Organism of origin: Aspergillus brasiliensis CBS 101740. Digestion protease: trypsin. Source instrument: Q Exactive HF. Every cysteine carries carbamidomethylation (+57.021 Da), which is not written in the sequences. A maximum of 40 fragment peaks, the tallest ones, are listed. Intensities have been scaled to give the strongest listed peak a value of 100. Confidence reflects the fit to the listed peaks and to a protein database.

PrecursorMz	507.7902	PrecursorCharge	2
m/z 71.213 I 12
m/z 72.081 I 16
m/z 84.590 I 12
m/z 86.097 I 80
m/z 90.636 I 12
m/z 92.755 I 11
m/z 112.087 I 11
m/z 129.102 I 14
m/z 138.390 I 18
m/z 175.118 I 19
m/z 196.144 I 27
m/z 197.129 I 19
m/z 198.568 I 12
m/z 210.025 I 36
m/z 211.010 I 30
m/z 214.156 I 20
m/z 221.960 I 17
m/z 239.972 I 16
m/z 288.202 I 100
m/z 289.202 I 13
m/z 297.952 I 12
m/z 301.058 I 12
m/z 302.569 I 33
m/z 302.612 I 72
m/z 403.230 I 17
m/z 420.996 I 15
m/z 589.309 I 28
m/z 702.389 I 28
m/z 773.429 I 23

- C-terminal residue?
  Arginine, written R.

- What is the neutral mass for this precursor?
  1013.566 Da, where the mass equals 2 times (m/z − 1.00728).

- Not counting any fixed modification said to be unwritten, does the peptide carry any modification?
  None to report.

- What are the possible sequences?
  1. QLALWDIR (99%)

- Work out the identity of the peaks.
  y1 (175.118) | y2 (288.202) | y3 (403.230) | y4 (589.309) | y5 (702.389) | y6 (773.429) | a2 (214.156) | immonium L/I (86.097) | immonium R-NH3 (112.087)

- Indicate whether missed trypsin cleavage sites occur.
  None were missed.

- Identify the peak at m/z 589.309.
  The signal at m/z 589.309 corresponds to y4, namely the last 4 residues (WDIR), charge 1+.